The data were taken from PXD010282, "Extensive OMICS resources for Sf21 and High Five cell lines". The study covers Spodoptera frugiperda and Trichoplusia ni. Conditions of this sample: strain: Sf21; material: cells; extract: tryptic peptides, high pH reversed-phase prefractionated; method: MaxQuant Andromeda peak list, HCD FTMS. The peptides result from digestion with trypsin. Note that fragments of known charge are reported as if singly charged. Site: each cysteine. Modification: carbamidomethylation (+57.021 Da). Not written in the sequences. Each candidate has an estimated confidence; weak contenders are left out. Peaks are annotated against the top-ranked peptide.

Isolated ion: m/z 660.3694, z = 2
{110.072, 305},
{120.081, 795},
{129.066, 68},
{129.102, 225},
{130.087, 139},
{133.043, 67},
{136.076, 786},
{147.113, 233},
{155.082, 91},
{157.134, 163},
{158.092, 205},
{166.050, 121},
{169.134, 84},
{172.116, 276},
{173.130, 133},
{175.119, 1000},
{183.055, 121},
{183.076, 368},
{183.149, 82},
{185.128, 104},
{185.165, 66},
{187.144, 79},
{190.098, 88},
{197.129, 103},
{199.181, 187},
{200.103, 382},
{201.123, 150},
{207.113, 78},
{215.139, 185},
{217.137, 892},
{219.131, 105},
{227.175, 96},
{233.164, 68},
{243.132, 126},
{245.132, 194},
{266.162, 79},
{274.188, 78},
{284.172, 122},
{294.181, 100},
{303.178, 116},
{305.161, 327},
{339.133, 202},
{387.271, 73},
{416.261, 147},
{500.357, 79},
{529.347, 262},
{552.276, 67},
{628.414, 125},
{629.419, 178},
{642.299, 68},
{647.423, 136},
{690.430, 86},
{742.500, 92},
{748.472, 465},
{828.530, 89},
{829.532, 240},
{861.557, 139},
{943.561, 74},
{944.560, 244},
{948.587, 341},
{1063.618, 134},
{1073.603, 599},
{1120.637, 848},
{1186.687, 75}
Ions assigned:
m/z 120.081: immonium F
m/z 158.092: y1-17
m/z 175.119: y1
m/z 183.076: b2-17
m/z 200.103: b2
m/z 274.188: y2
m/z 387.271: y3
m/z 500.357: y4
m/z 647.423: y5
m/z 748.472: y6
m/z 861.557: y7
m/z 948.587: y8
m/z 1063.618: y9
m/z 1120.637: y10
Leading candidate: AQGDSITFLIVR
Match confidence: confident
Modifications: none
Chemical formula: C59H98N16O18
Calculated mass: 1318.7245 Da
Mass error: -0.2 ppm
Intensity explained: 37%
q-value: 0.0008